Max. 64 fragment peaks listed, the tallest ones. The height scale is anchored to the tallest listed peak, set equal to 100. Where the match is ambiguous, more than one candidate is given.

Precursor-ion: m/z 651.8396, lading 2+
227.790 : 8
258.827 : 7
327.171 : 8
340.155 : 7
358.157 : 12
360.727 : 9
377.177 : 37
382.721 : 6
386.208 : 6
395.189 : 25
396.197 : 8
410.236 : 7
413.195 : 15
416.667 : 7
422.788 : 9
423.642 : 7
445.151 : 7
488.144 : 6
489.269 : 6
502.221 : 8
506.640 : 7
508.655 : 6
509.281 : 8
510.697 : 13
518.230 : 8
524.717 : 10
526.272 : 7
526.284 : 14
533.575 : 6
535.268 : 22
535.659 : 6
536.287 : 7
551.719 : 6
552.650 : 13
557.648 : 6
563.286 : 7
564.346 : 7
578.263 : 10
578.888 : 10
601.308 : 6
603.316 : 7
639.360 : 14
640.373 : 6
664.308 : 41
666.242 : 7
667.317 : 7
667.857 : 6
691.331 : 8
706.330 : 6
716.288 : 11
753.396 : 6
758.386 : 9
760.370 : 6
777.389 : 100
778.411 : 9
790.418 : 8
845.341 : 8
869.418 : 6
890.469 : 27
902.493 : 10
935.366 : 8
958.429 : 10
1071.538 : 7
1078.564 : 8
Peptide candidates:
* (pyro)-QLTSLLEDVSSK - firm
Modified residues: cyclisation to pyroglutamate on the N-terminus
Molecular formula: C56H95N13O22
Calculated mass: 1301.6715 Da
Matched intensity: 40%
Bond coverage: 6 of 11
Precursor neutral mass: 1301.665 Da
Stretches of unproven order: Q1-L2, D8-K12
Ion assignments:
227.790 : 8 "unassigned"
258.827 : 7 "unassigned"
327.171 : 8 "unassigned"
340.155 : 7 "unassigned"
358.157 : 12 "internal-LED"
360.727 : 9 "unassigned"
377.177 : 37 "unassigned"
382.721 : 6 "unassigned"
386.208 : 6 "unassigned"
395.189 : 25 "b4-18"
396.197 : 8 "unassigned"
410.236 : 7 "unassigned"
413.195 : 15 "b4"
416.667 : 7 "unassigned"
422.788 : 9 "unassigned"
423.642 : 7 "unassigned"
445.151 : 7 "unassigned"
488.144 : 6 "unassigned"
489.269 : 6 "y9^2+"
502.221 : 8 "unassigned"
506.640 : 7 "unassigned"
508.655 : 6 "unassigned"
509.281 : 8 "unassigned"
510.697 : 13 "unassigned"
518.230 : 8 "unassigned"
524.717 : 10 "unassigned"
526.272 : 7 "unassigned"
526.284 : 14 "b5"
533.575 : 6 "unassigned"
535.268 : 22 "y5"
535.659 : 6 "unassigned"
536.287 : 7 "unassigned"
551.719 : 6 "unassigned"
552.650 : 13 "unassigned"
557.648 : 6 "unassigned"
563.286 : 7 "unassigned"
564.346 : 7 "unassigned"
578.263 : 10 "unassigned"
578.888 : 10 "unassigned"
601.308 : 6 "unassigned"
603.316 : 7 "unassigned"
639.360 : 14 "b6"
640.373 : 6 "unassigned"
664.308 : 41 "y6"
666.242 : 7 "unassigned"
667.317 : 7 "unassigned"
667.857 : 6 "unassigned"
691.331 : 8 "unassigned"
706.330 : 6 "unassigned"
716.288 : 11 "unassigned"
753.396 : 6 "unassigned"
758.386 : 9 "unassigned"
760.370 : 6 "y7-17"
777.389 : 100 "y7"
778.411 : 9 "unassigned"
790.418 : 8 "unassigned"
845.341 : 8 "unassigned"
869.418 : 6 "unassigned"
890.469 : 27 "y8"
902.493 : 10 "unassigned"
935.366 : 8 "unassigned"
958.429 : 10 "unassigned"
1071.538 : 7 "unassigned"
1078.564 : 8 "y10"

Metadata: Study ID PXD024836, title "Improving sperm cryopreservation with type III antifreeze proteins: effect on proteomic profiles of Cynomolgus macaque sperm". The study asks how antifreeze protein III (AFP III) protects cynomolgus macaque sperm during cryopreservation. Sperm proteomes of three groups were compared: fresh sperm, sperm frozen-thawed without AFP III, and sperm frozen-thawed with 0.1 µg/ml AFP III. Recorded for this sample: organism: Macaca fascicularis; material: sperm. For digestion, trypsin was used. The mass spectrometer used for acquisition was timsTOF Pro.